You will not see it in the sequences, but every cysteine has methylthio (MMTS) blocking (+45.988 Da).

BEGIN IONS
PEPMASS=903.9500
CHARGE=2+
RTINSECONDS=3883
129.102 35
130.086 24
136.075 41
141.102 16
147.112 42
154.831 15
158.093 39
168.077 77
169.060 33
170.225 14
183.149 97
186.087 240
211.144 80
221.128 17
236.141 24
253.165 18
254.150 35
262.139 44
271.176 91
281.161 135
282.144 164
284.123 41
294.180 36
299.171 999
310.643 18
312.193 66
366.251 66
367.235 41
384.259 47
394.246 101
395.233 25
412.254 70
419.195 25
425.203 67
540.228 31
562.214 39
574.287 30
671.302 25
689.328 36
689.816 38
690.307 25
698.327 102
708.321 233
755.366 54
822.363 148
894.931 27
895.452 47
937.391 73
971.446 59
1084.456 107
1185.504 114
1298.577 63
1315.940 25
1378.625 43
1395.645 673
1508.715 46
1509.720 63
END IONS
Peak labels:
147.11,y1 +K
262.14,y2 +D
425.20,y3 +Y
540.23,y4 +D
708.32,y6 +PA
822.36,y7 +N
937.39,y8 +D
1084.46,y9 +F
1185.50,y10 +T
1298.58,y11 +L
1395.65,y12 +P
698.33,y12(2+)
1508.72,y13 +L
186.09,b2 +QG
299.17,b3 +L
412.25,b4 +L
129.10,y1-H2O
130.09,y1-NH3
690.31,y6-H2O
1378.63,y12-NH3
689.33,y12-H2O(2+)
689.82,y12-NH3(2+)
168.08,b2-H2O
169.06,b2-NH3
281.16,b3-H2O
282.14,b3-NH3
394.25,b4-H2O
395.23,b4-NH3
158.09,a2
271.18,a3
384.26,a4
894.93,parent-H2O(2+)
183.15,internal-LP-CO
211.14,internal-LP
284.12,internal-PAD
294.18,internal-PLT-H2O
312.19,internal-PLT
562.21,internal-PADYD
574.29,internal-PLTFD
136.08,immonium Y
1509.72,y13 isotope
Best hit: QGLLPLTFDNPADYDK - 99%
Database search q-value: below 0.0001; Source protein: Aconitate hydratase, mitochondrial (LOC103510188, A0A3Q0IZI1); Precursor neutral mass: 1805.885 Da; Order not shown by the fragments: Q1-G2, P11-A12

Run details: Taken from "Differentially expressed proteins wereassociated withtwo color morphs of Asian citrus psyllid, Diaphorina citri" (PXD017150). This one is from Diaphorina citri. The digest was prepared with trypsin. Mass spectrometer used: Q Exactive.